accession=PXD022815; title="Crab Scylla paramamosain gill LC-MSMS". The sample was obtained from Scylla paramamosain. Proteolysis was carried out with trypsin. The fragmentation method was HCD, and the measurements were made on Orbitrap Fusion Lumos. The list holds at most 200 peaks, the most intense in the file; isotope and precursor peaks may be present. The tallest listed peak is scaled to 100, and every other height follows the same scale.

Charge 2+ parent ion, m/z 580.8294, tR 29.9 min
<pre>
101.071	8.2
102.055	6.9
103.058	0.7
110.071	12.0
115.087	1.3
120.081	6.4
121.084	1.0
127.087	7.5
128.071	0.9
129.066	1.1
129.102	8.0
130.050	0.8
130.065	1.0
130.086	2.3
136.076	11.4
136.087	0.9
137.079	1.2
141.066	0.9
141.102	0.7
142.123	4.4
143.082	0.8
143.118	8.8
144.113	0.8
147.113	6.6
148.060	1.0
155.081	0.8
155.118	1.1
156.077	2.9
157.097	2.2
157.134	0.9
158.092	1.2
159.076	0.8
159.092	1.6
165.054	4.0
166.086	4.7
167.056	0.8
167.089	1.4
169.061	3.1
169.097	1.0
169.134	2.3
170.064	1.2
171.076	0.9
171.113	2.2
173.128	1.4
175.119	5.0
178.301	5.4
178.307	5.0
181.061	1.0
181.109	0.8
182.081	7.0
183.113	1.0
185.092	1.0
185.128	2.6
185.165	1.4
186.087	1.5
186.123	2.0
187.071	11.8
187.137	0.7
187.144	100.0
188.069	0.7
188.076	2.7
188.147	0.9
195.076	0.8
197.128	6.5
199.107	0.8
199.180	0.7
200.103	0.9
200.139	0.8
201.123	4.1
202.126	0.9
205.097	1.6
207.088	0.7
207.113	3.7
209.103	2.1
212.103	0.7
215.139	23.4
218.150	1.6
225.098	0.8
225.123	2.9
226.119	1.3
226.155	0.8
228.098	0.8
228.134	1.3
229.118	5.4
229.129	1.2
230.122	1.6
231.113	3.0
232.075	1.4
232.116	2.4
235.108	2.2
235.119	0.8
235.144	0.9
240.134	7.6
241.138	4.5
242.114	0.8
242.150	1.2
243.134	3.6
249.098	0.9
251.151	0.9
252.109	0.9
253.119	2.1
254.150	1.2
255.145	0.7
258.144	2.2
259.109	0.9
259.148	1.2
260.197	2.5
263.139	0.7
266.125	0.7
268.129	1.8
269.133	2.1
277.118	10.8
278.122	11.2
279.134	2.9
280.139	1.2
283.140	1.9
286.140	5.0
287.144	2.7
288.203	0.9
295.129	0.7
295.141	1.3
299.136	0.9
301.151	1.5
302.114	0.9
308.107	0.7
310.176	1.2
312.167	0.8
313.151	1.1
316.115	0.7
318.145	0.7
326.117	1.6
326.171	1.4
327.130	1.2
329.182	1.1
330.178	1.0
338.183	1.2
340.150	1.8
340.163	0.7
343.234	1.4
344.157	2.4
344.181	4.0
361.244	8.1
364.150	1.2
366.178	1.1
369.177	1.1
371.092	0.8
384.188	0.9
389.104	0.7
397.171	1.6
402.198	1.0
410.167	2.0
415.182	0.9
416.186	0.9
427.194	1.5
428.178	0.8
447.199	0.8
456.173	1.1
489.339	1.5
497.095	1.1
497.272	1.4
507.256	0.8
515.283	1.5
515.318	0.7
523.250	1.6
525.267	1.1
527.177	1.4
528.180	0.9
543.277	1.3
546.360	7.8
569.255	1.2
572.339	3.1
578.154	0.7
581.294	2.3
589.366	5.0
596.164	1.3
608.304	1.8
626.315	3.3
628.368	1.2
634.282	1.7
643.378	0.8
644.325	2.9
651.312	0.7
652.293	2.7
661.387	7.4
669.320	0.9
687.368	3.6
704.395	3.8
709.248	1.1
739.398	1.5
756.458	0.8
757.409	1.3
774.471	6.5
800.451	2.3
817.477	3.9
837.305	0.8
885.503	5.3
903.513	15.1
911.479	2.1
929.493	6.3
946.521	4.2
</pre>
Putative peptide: TIELDGK[+43.0058]TIK 85% or other 15%
PTMs: carbamylation on K7
Formula: C50H89N13O18
Calculated mass: 1159.6449 Da
Precursor mass error: -0.5 ppm
Share of listed intensity explained: 36%
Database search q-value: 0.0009
Annotated peaks: 147.113 -> y1+ | 260.197 -> y2+ | 361.244 -> y3+ | 589.366 -> y5+ | 704.395 -> y6+ | 817.477 -> y7+ | 946.521 -> y8+ | 215.139 -> b2+ | 344.181 -> b3+ | 129.102 -> y1-H2O+ | 130.086 -> y1-NH3+ | 343.234 -> y3-H2O+ | 515.318 -> y4-NH3+ | 572.339 -> y5-NH3+ | 687.368 -> y6-NH3+ | 800.451 -> y7-NH3+ | 929.493 -> y8-NH3+ | 197.128 -> b2-H2O+ | 326.171 -> b3-H2O+ | 187.144 -> a2+ | 286.140 -> int. LDG | 312.167 -> int. GK[+43.0058]T-H2O | 330.178 -> int. GK[+43.0058]T | 344.157 -> int. DGK[+43.0058] | 415.182 -> int. ELDG | 102.055 -> imm. E | 103.058 -> imm. E 13C | 188.147 -> a2+ 13C